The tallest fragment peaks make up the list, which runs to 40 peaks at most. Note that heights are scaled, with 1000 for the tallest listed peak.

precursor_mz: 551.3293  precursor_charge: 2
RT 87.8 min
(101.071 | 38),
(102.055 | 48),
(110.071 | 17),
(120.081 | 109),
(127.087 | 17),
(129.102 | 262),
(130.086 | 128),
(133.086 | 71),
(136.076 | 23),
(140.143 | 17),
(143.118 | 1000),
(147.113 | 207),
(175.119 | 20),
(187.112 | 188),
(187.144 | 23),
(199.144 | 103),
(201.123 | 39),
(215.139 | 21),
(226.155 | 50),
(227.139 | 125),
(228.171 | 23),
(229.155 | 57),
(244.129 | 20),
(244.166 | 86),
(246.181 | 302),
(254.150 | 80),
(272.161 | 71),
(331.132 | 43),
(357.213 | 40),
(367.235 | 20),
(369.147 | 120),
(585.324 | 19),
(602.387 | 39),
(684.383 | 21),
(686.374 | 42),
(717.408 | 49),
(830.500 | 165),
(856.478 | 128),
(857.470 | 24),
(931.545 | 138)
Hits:
1. [Carbamidomethyl]-LTLDKLDVK (0.85)
Formula: C49H88N12O16
Precursor error: -0.1 ppm
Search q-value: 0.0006
Protein match: Phosphoglycerate kinase 1 (PGK1, P00558)
Species: Homo sapiens
Observed mass: 1100.644 Da
Order not shown by the fragments: K5-D7
Annotated peaks:
(101.071 | 38) <?>,
(102.055 | 48) <?>,
(110.071 | 17) <?>,
(120.081 | 109) <?>,
(127.087 | 17) <?>,
(129.102 | 262) <y1-H2O>,
(130.086 | 128) <y1-NH3>,
(133.086 | 71) <?>,
(136.076 | 23) <?>,
(140.143 | 17) <?>,
(143.118 | 1000) <a1>,
(147.113 | 207) <y1>,
(175.119 | 20) <?>,
(187.112 | 188) <?>,
(187.144 | 23) <internal-TL-CO>,
(199.144 | 103) <?>,
(201.123 | 39) <?>,
(215.139 | 21) <internal-TL>,
(226.155 | 50) <?>,
(227.139 | 125) <?>,
(228.171 | 23) <y2-H2O>,
(229.155 | 57) <y2-NH3>,
(244.129 | 20) <internal-DK>,
(244.166 | 86) <a2>,
(246.181 | 302) <y2>,
(254.150 | 80) <b2-H2O>,
(272.161 | 71) <b2>,
(331.132 | 43) <?>,
(357.213 | 40) <internal-LDK>,
(367.235 | 20) <b3-H2O>,
(369.147 | 120) <?>,
(585.324 | 19) <?>,
(602.387 | 39) <y5>,
(684.383 | 21) <?>,
(686.374 | 42) <?>,
(717.408 | 49) <y6>,
(830.500 | 165) <y7>,
(856.478 | 128) <b7>,
(857.470 | 24) <?>,
(931.545 | 138) <y8>

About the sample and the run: Sample from Homo sapiens. The study evaluates tape stripping of the stratum corneum as a non-invasive way to profile the skin proteome in actinic keratosis. Tape strips from lesional and normal skin of five patients were analysed by label-free LC-MS/MS, each in two technical replicate injections. Experimental condition: material: skin stratum corneum (tape strip); clinical group: actinic keratosis lesion. The proteins had been digested by trypsin. Precursors were fragmented using HCD; instrument: Q Exactive.